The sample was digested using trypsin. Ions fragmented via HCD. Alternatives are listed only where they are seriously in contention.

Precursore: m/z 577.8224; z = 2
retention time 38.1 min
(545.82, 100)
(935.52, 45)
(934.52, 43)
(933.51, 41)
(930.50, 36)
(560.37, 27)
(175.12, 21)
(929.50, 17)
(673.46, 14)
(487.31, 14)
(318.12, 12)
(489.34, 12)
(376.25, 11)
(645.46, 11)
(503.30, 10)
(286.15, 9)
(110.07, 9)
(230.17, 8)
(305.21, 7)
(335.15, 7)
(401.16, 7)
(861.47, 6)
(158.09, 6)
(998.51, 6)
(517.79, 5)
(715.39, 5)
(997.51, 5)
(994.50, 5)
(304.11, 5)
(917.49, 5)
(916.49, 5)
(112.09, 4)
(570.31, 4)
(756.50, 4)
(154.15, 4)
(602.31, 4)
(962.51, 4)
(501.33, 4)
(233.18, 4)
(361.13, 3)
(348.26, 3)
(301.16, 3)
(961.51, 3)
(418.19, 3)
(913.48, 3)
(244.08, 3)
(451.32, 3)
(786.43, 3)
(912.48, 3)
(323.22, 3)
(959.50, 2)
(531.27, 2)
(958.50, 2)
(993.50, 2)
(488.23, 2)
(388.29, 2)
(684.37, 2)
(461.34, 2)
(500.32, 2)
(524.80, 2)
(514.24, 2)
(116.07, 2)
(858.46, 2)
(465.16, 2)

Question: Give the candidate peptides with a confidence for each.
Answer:
  (tmtpro)-ALAIM(ox)C(cam)R - very strong

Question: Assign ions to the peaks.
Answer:
imm. R-NH3: 112.09
y1-NH3: 158.09
y1: 175.12
cleaved tag: 305.21
y2-NH3: 318.12
y2: 335.15
a1: 348.26
b1: 376.25
y3-CH4SO: 418.19
a2: 461.34
y3-NH3: 465.16
b2: 489.34
y4-CH4SO: 531.27
precursor-CH4SO²⁺: 545.82
b3: 560.37
y5-CH4SO: 602.31
a4: 645.46
b4: 673.46
y6-CH4SO: 715.39
b5-CH4SO: 756.50
b6-H2O: 962.51

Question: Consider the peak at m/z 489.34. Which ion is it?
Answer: The ion b2 gives the peak at m/z 489.34; it corresponds to the first 2 residues (AL), charge 1+.

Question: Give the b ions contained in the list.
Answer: b1, b2, b3 and b4.

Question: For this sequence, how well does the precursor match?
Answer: Taking 577.8209 as the calculated m/z, the error equals +2.6 ppm.